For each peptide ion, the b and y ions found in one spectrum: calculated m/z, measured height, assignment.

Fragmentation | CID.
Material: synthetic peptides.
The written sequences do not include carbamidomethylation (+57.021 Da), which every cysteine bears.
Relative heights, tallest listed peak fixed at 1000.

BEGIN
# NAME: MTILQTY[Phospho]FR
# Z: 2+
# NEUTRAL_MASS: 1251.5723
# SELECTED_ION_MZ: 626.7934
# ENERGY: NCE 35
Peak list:
233.095 <100> <b2>
322.187 <150> <y2>
346.180 <290> <b3>
397.665 <30> <y5^2+>
454.207 <80> <y6^2+>
459.264 <340> <b4>
510.749 <430> <y7^2+>
561.273 <160> <y8^2+>
565.217 <420> <y3>
587.322 <390> <b5>
666.265 <1000> <y4>
688.370 <110> <b6>
794.323 <360> <y5>
907.407 <990> <y6>
931.399 <90> <b7>
1020.491 <280> <y7>
1078.468 <50> <b8>
1121.539 <60> <y8>
END

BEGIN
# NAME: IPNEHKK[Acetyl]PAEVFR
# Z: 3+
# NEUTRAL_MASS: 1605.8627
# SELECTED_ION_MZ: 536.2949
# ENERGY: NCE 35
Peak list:
211.144 <38> <b2>
359.698 <264> <y6^2+>
421.256 <76> <y3>
444.751 <377> <y7^2+>
454.230 <57> <b4>
493.775 <113> <b8^2+>
508.798 <226> <y8^2+>
550.298 <76> <y4>
577.327 <170> <y9^2+>
591.289 <76> <b5>
593.814 <38> <b10^2+>
621.336 <38> <y5>
641.849 <76> <y10^2+>
643.349 <19> <b11^2+>
698.870 <359> <y11^2+>
716.883 <57> <b12^2+>
718.388 <434> <y6>
719.383 <170> <b6>
747.397 <1000> <y12^2+>
888.494 <38> <y7>
889.489 <57> <b7>
END

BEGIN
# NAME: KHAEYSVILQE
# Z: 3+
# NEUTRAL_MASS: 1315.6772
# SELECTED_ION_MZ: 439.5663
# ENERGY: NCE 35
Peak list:
148.060 <190> <y1>
276.119 <50> <y2>
389.203 <50> <y3>
408.206 <40> <b7^2+>
464.748 <200> <b8^2+>
502.287 <40> <y4>
521.290 <420> <b9^2+>
585.319 <1000> <b10^2+>
815.405 <20> <b7>
928.489 <50> <b8>
END

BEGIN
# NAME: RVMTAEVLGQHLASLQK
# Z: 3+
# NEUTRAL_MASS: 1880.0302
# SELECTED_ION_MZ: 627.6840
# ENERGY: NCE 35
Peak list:
244.636 <20> <b4^2+>
275.171 <50> <y2>
330.208 <20> <y6^2+>
344.676 <20> <b6^2+>
387.217 <20> <b3>
388.255 <60> <y3>
394.210 <50> <b7^2+>
398.737 <220> <y7^2+>
450.752 <70> <b8^2+>
462.767 <40> <y8^2+>
475.287 <200> <y4>
479.263 <60> <b9^2+>
488.265 <60> <b4>
491.277 <270> <y9^2+>
543.292 <90> <b10^2+>
546.325 <430> <y5>
547.819 <300> <y10^2+>
559.302 <80> <b5>
597.354 <410> <y11^2+>
611.822 <660> <b11^2+>
659.409 <450> <y6>
661.875 <70> <y12^2+>
668.364 <560> <b12^2+>
688.345 <540> <b6>
697.394 <30> <y13^2+>
703.882 <680> <b13^2+>
747.398 <330> <b14^2+>
787.413 <670> <b7>
796.468 <500> <y7>
803.940 <250> <b15^2+>
813.438 <70> <y15^2+>
862.972 <60> <y16^2+>
867.970 <1000> <b16^2+>
900.497 <250> <b8>
924.526 <70> <y8>
957.519 <120> <b9>
981.548 <330> <y9>
1085.577 <280> <b10>
1094.632 <80> <y10>
END

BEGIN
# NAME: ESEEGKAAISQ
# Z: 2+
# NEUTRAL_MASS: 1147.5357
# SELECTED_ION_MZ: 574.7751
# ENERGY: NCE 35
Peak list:
217.082 <200> <b2>
234.108 <1000> <y2>
330.645 <40> <b6^2+>
346.124 <40> <b3>
347.193 <200> <y3>
402.217 <40> <y8^2+>
418.230 <80> <y4>
458.225 <160> <b9^2+>
466.738 <80> <y9^2+>
475.167 <160> <b4>
489.267 <360> <y5>
501.741 <440> <b10^2+>
510.254 <400> <y10^2+>
532.189 <240> <b5>
617.362 <120> <y6>
660.284 <240> <b6>
674.383 <440> <y7>
731.321 <80> <b7>
802.358 <280> <b8>
803.426 <360> <y8>
915.442 <880> <b9>
932.468 <120> <y9>
1002.474 <520> <b10>
END

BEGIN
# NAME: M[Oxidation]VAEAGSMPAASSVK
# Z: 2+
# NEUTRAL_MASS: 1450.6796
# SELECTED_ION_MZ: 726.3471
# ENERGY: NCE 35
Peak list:
247.111 <100> <b2>
318.148 <170> <b3>
330.190 <20> <y7^2+>
333.213 <30> <y3>
420.245 <100> <y4>
447.191 <200> <b4>
491.282 <60> <y5>
518.228 <300> <b5>
562.320 <20> <y6>
567.777 <10> <y12^2+>
575.249 <100> <b6>
652.829 <20> <y14^2+>
659.372 <860> <y7>
662.281 <120> <b7>
790.413 <250> <y8>
793.322 <310> <b8>
877.445 <280> <y9>
934.466 <1000> <y10>
961.412 <40> <b10>
1005.503 <650> <y11>
1032.449 <70> <b11>
1119.481 <40> <b12>
1134.546 <400> <y12>
1205.583 <420> <y13>
1206.513 <130> <b13>
1305.581 <40> <b14>
END

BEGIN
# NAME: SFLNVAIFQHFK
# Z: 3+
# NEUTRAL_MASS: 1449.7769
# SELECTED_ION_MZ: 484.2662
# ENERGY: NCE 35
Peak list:
235.108 <130> <b2>
348.192 <10> <b3>
445.748 <20> <y7^2+>
495.282 <10> <y8^2+>
552.303 <150> <y9^2+>
561.303 <10> <b5>
608.846 <1000> <y10^2+>
682.380 <50> <y11^2+>
706.367 <10> <y5>
END

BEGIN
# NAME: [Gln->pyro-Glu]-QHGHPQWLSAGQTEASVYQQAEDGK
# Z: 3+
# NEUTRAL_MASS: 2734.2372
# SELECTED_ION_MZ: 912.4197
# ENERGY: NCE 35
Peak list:
319.161 <60> <y3>
427.688 <10> <b7^2+>
443.179 <50> <b4>
448.204 <80> <y4>
469.714 <20> <y8^2+>
484.230 <20> <b8^2+>
519.241 <160> <y5>
527.746 <10> <b9^2+>
540.231 <20> <b5>
562.765 <20> <y10^2+>
563.265 <20> <b10^2+>
591.776 <40> <b11^2+>
598.283 <30> <y11^2+>
647.299 <240> <y6>
655.805 <160> <b12^2+>
662.804 <10> <y12^2+>
668.290 <70> <b6>
706.329 <170> <b13^2+>
713.328 <40> <y13^2+>
770.850 <530> <b14^2+>
775.358 <230> <y7>
777.358 <40> <y14^2+>
805.868 <30> <y15^2+>
806.369 <810> <b15^2+>
841.387 <850> <y16^2+>
849.885 <150> <b16^2+>
854.369 <90> <b7>
884.903 <170> <y17^2+>
899.419 <110> <b17^2+>
938.421 <1000> <y8>
941.445 <60> <y18^2+>
967.453 <310> <b8>
980.950 <320> <b18^2+>
1034.484 <50> <y19^2+>
1037.490 <220> <y9>
1044.980 <260> <b19^2+>
1054.485 <60> <b9>
1098.514 <20> <y20^2+>
1109.009 <140> <b20^2+>
1124.522 <440> <y10>
1125.522 <340> <b10>
1144.528 <270> <b21^2+>
1147.040 <40> <y21^2+>
1182.544 <50> <b11>
1195.559 <300> <y11>
1209.049 <330> <b22^2+>
1244.080 <10> <y23^2+>
1266.562 <250> <b23^2+>
1295.073 <100> <b24^2+>
1310.603 <100> <b12>
1312.610 <30> <y24^2+>
1324.602 <100> <y12>
1411.650 <20> <b13>
1425.649 <50> <y13>
1540.693 <20> <b14>
1611.730 <20> <b15>
1797.830 <10> <b17>
END

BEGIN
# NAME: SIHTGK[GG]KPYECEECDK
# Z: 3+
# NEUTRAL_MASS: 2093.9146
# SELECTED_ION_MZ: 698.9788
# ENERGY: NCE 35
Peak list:
338.182 <93> <b3>
422.170 <56> <y3>
433.746 <19> <b7^2+>
439.230 <74> <b4>
551.213 <56> <y4>
563.804 <37> <b9^2+>
615.226 <241> <y9^2+>
628.325 <56> <b10^2+>
679.274 <93> <y10^2+>
680.256 <56> <y5>
738.389 <56> <b6>
772.862 <37> <b12^2+>
800.343 <56> <y11^2+>
828.853 <556> <y12^2+>
837.383 <19> <b13^2+>
840.286 <111> <y6>
866.484 <74> <b7>
879.377 <1000> <y13^2+>
917.398 <19> <b14^2+>
947.907 <130> <y14^2+>
969.329 <93> <y7>
974.912 <93> <b15^2+>
1132.392 <19> <y8>
1229.445 <130> <y9>
END

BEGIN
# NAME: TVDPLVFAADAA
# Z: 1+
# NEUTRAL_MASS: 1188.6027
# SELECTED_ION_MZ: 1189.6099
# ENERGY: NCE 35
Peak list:
565.262 <70> <y6>
625.356 <120> <b6>
664.330 <20> <y7>
772.424 <150> <b7>
843.461 <220> <b8>
874.467 <120> <y9>
914.498 <310> <b9>
989.494 <60> <y10>
1029.525 <430> <b10>
1100.562 <1000> <b11>
END

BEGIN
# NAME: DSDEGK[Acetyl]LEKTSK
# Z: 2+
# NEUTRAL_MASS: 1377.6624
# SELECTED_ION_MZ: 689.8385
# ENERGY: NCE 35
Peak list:
234.145 <50> <y2>
318.093 <40> <b3>
335.193 <170> <y3>
438.263 <10> <y7^2+>
447.136 <50> <b4>
463.287 <240> <y4>
466.774 <120> <y8^2+>
504.157 <10> <b5>
522.746 <260> <b9^2+>
531.295 <590> <y9^2+>
588.809 <260> <y10^2+>
592.330 <220> <y5>
616.786 <10> <b11^2+>
632.325 <1000> <y11^2+>
674.263 <90> <b6>
705.414 <290> <y6>
787.347 <70> <b7>
875.520 <90> <y7>
916.389 <110> <b8>
932.541 <380> <y8>
1044.484 <30> <b9>
1061.584 <50> <y9>
1145.532 <120> <b10>
1176.611 <30> <y10>
1232.564 <100> <b11>
END